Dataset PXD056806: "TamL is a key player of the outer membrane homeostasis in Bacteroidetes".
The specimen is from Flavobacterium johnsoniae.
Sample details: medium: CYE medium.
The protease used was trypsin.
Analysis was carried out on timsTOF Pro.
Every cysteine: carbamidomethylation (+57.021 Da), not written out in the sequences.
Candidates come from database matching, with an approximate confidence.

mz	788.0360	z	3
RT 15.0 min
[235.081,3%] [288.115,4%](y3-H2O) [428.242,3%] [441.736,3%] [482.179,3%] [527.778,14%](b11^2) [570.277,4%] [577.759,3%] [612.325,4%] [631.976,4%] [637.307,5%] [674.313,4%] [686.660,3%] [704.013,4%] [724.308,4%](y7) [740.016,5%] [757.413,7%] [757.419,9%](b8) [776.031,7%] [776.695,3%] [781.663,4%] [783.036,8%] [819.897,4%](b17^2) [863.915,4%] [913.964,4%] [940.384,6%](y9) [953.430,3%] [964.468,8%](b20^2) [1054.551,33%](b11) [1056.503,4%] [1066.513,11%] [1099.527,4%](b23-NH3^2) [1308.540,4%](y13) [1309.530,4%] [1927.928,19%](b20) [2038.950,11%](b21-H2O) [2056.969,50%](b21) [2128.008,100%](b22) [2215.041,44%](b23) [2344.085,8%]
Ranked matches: {"AKKAEGTAPEAPAAESESTTEASE": "90%"}
Theoretical neutral mass: 2361.0820 Da
Error: +1.8 ppm
Share of listed intensity explained: 73%
Bonds covered: 8 of 23
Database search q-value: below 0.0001
From protein: Large ribosomal subunit protein bL17 (rplQ, A5FN14)
Taxon: Flavobacterium johnsoniae
Measured neutral mass: 2361.086 Da
Residues whose order the peaks leave open: A1-A8, P9-A11, P12-E15, S16-E17, S18-T20